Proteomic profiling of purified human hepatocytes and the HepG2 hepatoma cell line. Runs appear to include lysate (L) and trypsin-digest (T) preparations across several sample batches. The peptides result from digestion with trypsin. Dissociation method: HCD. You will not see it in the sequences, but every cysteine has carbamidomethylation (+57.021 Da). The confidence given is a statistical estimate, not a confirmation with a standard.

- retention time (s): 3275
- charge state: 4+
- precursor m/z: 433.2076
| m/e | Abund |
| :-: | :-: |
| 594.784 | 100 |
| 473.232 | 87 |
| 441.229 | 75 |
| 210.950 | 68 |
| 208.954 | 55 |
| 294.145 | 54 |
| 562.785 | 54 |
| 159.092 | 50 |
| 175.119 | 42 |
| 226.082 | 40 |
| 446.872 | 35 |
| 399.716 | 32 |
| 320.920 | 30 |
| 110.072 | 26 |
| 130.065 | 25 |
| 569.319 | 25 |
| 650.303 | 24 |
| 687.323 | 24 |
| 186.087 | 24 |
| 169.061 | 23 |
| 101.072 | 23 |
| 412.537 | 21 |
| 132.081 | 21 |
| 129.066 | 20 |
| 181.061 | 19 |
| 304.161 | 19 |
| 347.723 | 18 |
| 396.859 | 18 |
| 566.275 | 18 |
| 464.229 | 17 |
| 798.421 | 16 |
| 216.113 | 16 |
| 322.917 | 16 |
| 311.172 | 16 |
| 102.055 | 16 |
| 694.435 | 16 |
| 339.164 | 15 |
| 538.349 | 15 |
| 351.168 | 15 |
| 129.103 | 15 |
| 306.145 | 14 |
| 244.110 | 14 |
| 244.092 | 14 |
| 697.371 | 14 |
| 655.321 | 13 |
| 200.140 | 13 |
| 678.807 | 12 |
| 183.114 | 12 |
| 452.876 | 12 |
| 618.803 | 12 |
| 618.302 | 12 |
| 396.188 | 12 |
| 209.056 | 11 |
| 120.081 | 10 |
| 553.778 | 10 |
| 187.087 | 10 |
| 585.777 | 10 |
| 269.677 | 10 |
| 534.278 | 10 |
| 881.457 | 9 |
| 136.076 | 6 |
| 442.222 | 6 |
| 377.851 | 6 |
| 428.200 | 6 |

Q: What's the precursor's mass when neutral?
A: By the relation M = (m/z − 1.00728) × 4, M is 1728.801 Da.

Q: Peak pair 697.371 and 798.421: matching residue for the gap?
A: It works out to 101.050, which fits threonine (T) (residue mass 101.048).

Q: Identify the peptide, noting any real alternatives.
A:
  ENLGQGWM[Oxidation]TQKHER (99%)

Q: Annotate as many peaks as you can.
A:
  175.119 y1 +R
  304.161 y2 +E
  569.319 y4 +KH
  697.371 y5 +Q
  798.421 y6 +T
  399.716 y6(2+)
  473.232 y7(2+) +M[Oxidation]
  566.275 y8(2+) +W
  377.851 y8(3+)
  594.784 y9(2+) +G
  396.859 y9(3+)
  687.323 y11(2+) +GQ
  244.092 b2 +EN
  881.457 y7-CH4SO
  464.229 y7-H2O(2+)
  562.785 y9-CH4SO(2+)
  585.777 y9-H2O(2+)
  650.303 y10-NH3(2+)
  655.321 y11-CH4SO(2+)
  678.807 y11-NH3(2+)
  226.082 b2-H2O
  339.164 b3-H2O
  396.188 b4-H2O
  102.055 a1
  186.087 int. GQ
  216.113 int. GW-CO
  244.110 int. GW
  101.072 imm Q
  110.072 imm H
  159.092 imm W

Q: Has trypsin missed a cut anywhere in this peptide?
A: The count is 1, after K11.

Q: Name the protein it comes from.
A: Epoxide hydrolase 1 (EPHX1, P07099), residues 376 to 389.

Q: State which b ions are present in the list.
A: b2.